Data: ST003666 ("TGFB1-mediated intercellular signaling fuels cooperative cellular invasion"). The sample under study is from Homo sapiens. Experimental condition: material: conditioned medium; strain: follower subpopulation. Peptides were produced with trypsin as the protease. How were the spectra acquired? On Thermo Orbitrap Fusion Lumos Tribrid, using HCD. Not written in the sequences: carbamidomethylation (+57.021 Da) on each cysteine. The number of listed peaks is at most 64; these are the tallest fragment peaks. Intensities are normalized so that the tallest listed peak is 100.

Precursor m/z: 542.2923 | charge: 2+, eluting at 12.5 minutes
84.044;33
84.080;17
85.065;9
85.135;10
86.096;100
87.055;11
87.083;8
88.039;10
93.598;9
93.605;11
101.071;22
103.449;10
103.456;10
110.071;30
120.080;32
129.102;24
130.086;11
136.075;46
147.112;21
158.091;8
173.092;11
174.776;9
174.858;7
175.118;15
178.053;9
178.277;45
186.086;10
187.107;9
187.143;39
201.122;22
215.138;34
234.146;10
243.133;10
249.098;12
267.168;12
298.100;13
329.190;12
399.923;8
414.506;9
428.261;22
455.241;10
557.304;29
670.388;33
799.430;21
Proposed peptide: VGQEIEVRPG, probability 99%
Modified residues: none
Error: -1.8 ppm
Intensity explained: 38%
Bonds covered: 6 of 9
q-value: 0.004
Organism: Homo sapiens
Precursor neutral mass: 1082.570 Da
Assigned peaks: 84.044 -> Imm-E-18; 86.096 -> Imm-L/I; 101.071 -> Imm-Q; 129.102 -> a2; 173.092 -> y2; 329.190 -> y3; 428.261 -> y4; 455.241 -> y8-18^2+; 557.304 -> y5; 670.388 -> y6; 799.430 -> y7